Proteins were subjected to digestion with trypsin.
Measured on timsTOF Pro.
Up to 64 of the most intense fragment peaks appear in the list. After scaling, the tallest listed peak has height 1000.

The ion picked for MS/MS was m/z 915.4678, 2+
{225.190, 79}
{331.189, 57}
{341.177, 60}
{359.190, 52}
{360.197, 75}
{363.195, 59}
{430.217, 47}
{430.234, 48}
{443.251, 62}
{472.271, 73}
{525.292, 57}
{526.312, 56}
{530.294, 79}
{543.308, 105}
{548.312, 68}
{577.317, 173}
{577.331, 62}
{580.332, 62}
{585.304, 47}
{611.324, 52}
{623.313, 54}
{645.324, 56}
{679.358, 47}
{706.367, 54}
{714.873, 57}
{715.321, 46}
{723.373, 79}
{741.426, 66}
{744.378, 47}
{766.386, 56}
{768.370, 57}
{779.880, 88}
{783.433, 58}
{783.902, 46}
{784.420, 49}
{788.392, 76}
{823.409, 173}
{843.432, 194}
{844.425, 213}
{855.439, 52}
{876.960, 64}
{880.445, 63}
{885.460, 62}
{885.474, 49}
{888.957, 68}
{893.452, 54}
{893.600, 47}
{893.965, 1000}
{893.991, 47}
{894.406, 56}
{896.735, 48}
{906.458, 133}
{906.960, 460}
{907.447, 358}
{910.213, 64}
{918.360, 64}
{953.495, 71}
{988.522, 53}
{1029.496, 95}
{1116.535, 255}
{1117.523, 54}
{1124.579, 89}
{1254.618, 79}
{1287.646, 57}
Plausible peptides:
1. AIASSLK[Carbamyl]SWHETLTSR (0.85)
2. other (0.15)
Calculated monoisotopic mass: 1828.9432 Da
Backbone bonds with an ion: 10 of 15
Observed mass: 1828.921 Da
Stretches of unproven order: A1-I2, A3-S4, T12-L13, T14-R16
Peak labels:
{225.190, 79} none
{331.189, 57} none
{341.177, 60} none
{359.190, 52} int(IASS)
{360.197, 75} none
{363.195, 59} y3
{430.217, 47} none
{430.234, 48} b5
{443.251, 62} none
{472.271, 73} none
{525.292, 57} b6-H2O
{526.312, 56} none
{530.294, 79} none
{543.308, 105} b6
{548.312, 68} none
{577.317, 173} none
{577.331, 62} y5
{580.332, 62} none
{585.304, 47} none
{611.324, 52} none
{623.313, 54} none
{645.324, 56} none
{679.358, 47} none
{706.367, 54} y6
{714.873, 57} none
{715.321, 46} none
{723.373, 79} none
{741.426, 66} none
{744.378, 47} y12 2+
{766.386, 56} none
{768.370, 57} none
{779.880, 88} none
{783.433, 58} b8-H2O
{783.902, 46} none
{784.420, 49} b8-NH3
{788.392, 76} none
{823.409, 173} y14 2+
{843.432, 194} y7
{844.425, 213} none
{855.439, 52} none
{876.960, 64} none
{880.445, 63} none
{885.460, 62} none
{885.474, 49} none
{888.957, 68} none
{893.452, 54} none
{893.600, 47} none
{893.965, 1000} none
{893.991, 47} none
{894.406, 56} none
{896.735, 48} none
{906.458, 133} parent-H2O 2+
{906.960, 460} parent-NH3 2+
{907.447, 358} none
{910.213, 64} none
{918.360, 64} none
{953.495, 71} none
{988.522, 53} none
{1029.496, 95} y8
{1116.535, 255} y9
{1117.523, 54} none
{1124.579, 89} b10
{1254.618, 79} none
{1287.646, 57} y10